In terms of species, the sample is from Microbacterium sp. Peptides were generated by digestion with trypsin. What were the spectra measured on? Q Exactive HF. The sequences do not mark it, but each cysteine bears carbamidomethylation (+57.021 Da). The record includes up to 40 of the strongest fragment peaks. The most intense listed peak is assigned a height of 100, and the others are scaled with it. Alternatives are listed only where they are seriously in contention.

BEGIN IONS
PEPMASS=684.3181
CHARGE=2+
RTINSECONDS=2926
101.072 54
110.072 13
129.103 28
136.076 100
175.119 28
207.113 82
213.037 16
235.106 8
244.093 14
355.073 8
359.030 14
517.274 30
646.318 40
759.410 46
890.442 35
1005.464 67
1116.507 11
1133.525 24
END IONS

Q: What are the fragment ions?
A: imm(Q) at 101.072, imm(Y) at 136.076, y1 at 175.119, a2 at 207.113, b2 at 235.106, int QD at 244.093, y4 at 517.274, y5 at 646.318, y6 at 759.410, y7 at 890.442, y8 at 1005.464, y9-NH3 at 1116.507, y9 at 1133.525

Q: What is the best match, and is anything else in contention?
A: AYQDMLEVNER (almost certain, 99%)